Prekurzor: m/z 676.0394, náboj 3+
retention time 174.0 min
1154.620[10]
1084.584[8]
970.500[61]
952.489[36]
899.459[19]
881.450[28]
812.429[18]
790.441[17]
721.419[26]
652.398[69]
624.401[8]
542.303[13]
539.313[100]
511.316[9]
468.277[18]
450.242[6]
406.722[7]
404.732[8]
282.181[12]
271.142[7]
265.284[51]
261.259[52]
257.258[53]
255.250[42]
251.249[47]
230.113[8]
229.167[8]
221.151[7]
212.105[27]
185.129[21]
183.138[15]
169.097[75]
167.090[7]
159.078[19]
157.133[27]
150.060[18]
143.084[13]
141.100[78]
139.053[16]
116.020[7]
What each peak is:
150.060  y1
468.277  b1
539.313  b2
652.398  b3
812.429  b4
899.459  b5
970.500  b6
1154.620  b8
881.450  b5-H2O
952.489  b6-H2O
511.316  a2
624.401  a3
212.105  AAS-H2O internal
230.113  AAS internal
282.181  ALP internal
Top hit: (+304.21)-YAIC(+57.02)SALAASALPALVM, 99%
PTMs: a TMTpro tag on the N-terminus and carbamidomethylation on C4
Chemical formula: C85[13C]7H153N19[15N]2O25S2
Precursor error: +0.0 ppm
Matched intensity: 41%
Bonds covered: 8 of 16
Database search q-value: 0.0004
Measured neutral mass: 2025.096 Da
Specificity: one end was not made by the enzyme

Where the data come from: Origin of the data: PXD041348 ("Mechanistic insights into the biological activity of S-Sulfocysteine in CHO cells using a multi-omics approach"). Material from Cricetulus griseus was analysed. Recorded for this sample: run type: fraction series; strain: CHO-K1 GS; material: cells; extract: tryptic peptides, high pH reversed-phase fraction; fraction: fraction 4. The digest was prepared with trypsin. The instrument used was timsTOF Pro.